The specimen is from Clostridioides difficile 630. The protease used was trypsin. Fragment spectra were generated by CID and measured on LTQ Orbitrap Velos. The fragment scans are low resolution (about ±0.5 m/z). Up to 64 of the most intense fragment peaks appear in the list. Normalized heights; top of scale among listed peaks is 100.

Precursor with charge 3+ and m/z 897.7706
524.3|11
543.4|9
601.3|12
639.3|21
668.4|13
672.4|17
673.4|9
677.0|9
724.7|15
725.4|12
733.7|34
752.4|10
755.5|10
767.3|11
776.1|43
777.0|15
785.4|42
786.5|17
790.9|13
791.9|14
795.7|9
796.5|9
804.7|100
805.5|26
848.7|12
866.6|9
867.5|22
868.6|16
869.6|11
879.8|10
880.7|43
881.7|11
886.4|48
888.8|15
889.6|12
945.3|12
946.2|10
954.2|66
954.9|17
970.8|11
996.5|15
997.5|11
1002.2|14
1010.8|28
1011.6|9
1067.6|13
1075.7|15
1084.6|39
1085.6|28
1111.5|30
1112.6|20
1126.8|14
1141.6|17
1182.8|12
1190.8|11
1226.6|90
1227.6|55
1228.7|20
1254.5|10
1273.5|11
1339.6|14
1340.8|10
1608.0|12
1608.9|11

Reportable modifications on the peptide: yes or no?
None.

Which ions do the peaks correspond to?
y4 524.3, y5 +D 639.3, y6 +I 752.4, y7 +D 867.5, y8 +E 996.5, y9 +D 1111.5, y10 +D 1226.6, y11 +I 1339.6, y13^2+ +PN 776.1, y14^2+ +G 804.7, y17^2+ +NGQ 954.2, y18^2+ +I 1010.8, b5 543.4, b6 +E 672.4, b7 +I 785.4, b11 1141.6, b13^2+ +PN 677.0, b14^2+ +I 733.7, b15^2+ +D 790.9, b16^2+ +D 848.7, b18^2+ +ED 970.8, b23^2+ 1273.5, b10-NH3 1067.6, b22-H2O^2+ 1182.8, b10 or b20^2+ 1084.6, b6 isotope 673.4, b7 isotope 786.5, y8 isotope 997.5, y9 isotope 1112.6, y10 isotope 1227.6, y11 isotope 1340.8

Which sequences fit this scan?
ALKETEINGQGPNIDDEDIDTLYK
How sure: 0.99

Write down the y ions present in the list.
y4, y5, y6, y7, y8, y9, y10, y11, y13, y14, y17 and y18.